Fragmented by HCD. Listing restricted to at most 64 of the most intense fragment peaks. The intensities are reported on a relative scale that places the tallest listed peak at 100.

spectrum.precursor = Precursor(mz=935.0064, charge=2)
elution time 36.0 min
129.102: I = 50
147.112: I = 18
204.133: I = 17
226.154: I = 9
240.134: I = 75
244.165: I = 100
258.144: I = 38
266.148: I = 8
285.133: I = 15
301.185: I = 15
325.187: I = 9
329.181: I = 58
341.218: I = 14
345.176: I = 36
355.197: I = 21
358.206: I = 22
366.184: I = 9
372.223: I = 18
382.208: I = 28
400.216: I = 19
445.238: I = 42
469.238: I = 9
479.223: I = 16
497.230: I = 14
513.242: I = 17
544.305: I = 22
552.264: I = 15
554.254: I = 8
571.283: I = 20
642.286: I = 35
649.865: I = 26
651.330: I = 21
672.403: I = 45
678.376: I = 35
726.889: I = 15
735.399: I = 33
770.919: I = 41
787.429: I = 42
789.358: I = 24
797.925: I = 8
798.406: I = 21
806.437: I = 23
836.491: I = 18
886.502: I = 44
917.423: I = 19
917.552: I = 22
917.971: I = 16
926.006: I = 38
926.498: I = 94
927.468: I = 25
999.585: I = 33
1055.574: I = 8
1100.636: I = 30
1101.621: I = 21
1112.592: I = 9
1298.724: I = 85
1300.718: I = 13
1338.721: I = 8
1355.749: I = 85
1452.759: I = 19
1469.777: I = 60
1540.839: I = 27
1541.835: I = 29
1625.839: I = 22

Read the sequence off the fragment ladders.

Taking the precursor at m/z 935.0064 with its charge of 2+, we get a neutral mass of 1867.998 Da.

Here is the y series, read from the C-terminus and starting from water plus a proton (19.018):
y1 147.112: +128.094 = K
y2 244.165: +97.053 = P
y3 358.206: +114.041 = N
y4 445.238: +87.032 = S
y5 544.305: +99.067 = V
y6 672.403: +128.098 = K
y7 787.429: +115.026 = D
y8 886.502: +99.073 = V
y9 999.585: +113.083 = L/I
y10 1100.636: +101.051 = T
y12 1298.724: +198.088 = a gap that could be P + T
y13 1355.749: +57.025 = G
y14 1469.777: +114.028 = N
Going from the last y ion to the whole peptide (MH+): 399.23 = an open gap

b ladder, starting at 1.007 for a proton, read from the N-terminus:
b ion 258.144: +257.137 = a gap that could be E + K, or R + T
b ion 329.181: +71.037 = A
b ion 400.216: +71.035 = A
b ion 571.283: +171.067 = a gap that could be G + N
b ion 1625.839: +1054.556 = an open gap
The whole peptide (MH+ - H2O) lies 225.16 above the last b ion, matching a gap that could be K + P

What the steps support is [257.137]AANG[198.088]TLVDKVSNPK; they leave the rest open. L = Leu or Ile.

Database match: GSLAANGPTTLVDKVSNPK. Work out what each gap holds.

GSL accounts for the 257.137 gap (calc. 257.138).
PT accounts for the 198.088 gap (calc. 198.100).
Peptide mass: 1868.000 Da (calculated).

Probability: 0.99
Annotated peaks: y1 +K 147.112, y2 +P 244.165, y3 +N 358.206, y4 +S 445.238, y5 +V 544.305, y6 +K 672.403, y7 +D 787.429, y8 +V 886.502, y9 +L 999.585, y10 +T 1100.636, y12 +PT 1298.724, y12(2+) 649.865, y13 +G 1355.749, y13(2+) 678.376, y14 +N 1469.777, y14(2+) 735.399, y15 +A 1540.839, y15(2+) 770.919, y16(2+) +A 806.437, b3 +GSL 258.144, b4 +A 329.181, b5 +A 400.216, b7 +NG 571.283, b17 1625.839, y1-H2O 129.102, y2-H2O 226.154, y13-NH3 1338.721, y14-NH3 1452.759, y14-NH3(2+) 726.889, y16-NH3(2+) 797.925, b3-H2O 240.134, b5-H2O 382.208, b6-NH3 497.230, b7-NH3 554.254, a4 301.185, a5 372.223, parent-H2O(2+) 926.006, parent-NH3(2+) 926.498, y15+i 1541.835